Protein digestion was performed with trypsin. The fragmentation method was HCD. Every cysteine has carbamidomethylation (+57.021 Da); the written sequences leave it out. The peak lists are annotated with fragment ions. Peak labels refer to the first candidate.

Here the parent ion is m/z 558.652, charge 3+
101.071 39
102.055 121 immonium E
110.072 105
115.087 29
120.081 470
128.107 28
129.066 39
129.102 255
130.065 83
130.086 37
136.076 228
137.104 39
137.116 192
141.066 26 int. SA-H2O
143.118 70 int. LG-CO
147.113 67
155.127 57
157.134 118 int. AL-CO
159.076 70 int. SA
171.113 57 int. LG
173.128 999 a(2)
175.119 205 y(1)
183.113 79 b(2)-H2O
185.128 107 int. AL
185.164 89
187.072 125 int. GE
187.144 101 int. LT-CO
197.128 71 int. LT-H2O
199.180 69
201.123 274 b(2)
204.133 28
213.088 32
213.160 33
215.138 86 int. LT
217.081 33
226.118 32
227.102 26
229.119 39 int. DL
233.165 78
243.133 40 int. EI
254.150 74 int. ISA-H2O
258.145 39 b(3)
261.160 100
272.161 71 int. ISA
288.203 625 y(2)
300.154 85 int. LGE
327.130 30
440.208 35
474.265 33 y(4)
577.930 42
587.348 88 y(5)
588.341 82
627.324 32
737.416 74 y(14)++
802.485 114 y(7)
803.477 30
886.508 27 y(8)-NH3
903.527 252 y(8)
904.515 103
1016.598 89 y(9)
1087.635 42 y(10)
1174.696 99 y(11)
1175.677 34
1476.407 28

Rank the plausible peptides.
SLGEISALTSKLADLR
Confidence: 99%
Other contenders: none

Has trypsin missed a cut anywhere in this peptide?
Cleavage was missed after K11, for a total of 1.

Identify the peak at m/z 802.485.
The signal at m/z 802.485 is annotated y(7): the last 7 residues (SKLADLR), charge 1+.

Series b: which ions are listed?
b2 and b3.

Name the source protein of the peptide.
Vinculin (VCL, P18206), residues 434 to 449.